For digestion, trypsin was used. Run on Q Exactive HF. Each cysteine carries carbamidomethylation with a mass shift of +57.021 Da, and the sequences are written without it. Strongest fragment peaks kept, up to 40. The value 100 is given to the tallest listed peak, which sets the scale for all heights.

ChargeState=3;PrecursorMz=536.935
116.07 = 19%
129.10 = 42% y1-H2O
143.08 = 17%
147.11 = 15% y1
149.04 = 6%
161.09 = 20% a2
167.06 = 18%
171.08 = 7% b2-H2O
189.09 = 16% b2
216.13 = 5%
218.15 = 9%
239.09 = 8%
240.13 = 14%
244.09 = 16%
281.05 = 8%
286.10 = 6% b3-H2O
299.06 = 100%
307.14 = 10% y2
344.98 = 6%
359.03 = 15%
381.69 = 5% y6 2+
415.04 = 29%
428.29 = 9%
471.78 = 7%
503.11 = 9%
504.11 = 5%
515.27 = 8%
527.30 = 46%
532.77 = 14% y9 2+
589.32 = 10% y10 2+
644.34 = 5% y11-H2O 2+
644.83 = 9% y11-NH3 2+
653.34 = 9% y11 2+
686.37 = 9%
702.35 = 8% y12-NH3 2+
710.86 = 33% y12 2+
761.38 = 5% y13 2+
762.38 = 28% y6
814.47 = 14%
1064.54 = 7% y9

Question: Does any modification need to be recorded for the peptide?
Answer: None to report.

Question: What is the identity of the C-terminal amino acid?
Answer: Lysine, i.e. K.

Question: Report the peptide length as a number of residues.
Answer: A total of 14 residues.

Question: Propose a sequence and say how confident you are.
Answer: STDQLSSKPTKECK 99%

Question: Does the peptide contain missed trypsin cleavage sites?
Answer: missed=1; after K11.

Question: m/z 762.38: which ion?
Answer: m/z: 762.38 | Ion: y6 | Description: the last 6 residues (PTKECK), charge 1+

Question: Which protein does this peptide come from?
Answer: Kazal-like domain-containing protein (A0A7M7QMC3), residues 119 to 132; number of other genes with the same peptide: 3.

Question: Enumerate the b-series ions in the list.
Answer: b2.